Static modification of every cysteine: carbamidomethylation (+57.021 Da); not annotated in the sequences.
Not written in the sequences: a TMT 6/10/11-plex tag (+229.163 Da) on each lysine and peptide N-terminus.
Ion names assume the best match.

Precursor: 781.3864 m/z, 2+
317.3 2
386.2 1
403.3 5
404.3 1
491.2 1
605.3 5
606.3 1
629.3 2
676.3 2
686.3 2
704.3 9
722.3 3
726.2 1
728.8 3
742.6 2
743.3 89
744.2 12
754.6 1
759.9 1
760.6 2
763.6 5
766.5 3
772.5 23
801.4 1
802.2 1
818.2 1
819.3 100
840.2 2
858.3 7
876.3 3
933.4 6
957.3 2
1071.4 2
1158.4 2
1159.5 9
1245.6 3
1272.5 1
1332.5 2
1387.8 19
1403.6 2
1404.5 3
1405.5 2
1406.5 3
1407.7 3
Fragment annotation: 403.3 [y3 +LDR], 629.3 [y5 +PE], 743.3 [y7 +GG], 1158.4 [y11], 1245.6 [y12 +S], 605.3 [b4], 704.3 [b5 +V], 819.3 [b6 +N(deam)], 876.3 [b7 +G], 933.4 [b8 +G], 1159.5 [b10 +PE], 1387.8 [b12 +LD], 676.3 [a5], 772.5 [precursor-18^2], 606.3 [b4+i], 744.2 [y7+i]
Interpretation: SSSNVN(deam)GGPELDR, confident, 99%
Formula: C60[13C]4H105N18[15N]O26; Theoretical neutral mass: 1560.7583 Da; Error: -0.0 ppm; Bond coverage: 9 of 12; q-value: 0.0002; Source protein: Serine/threonine-protein kinase DCLK2 (Dclk2, Q6PGN3); Position in protein: 359-371; Protein's organism: Mus musculus; Measured neutral mass: 1560.758 Da; Residues whose order the peaks leave open: S3-N4, P9-E10, L11-D12

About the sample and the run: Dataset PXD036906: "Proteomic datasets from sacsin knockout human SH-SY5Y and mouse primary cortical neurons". Species sampled: Mus musculus. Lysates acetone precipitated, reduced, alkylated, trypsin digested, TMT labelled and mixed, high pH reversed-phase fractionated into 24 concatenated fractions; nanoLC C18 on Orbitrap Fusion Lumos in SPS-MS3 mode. The peptides come from proteins digested with trypsin. Acquired with CID fragmentation. Fragments were measured at unit resolution, so match them within 0.5 m/z.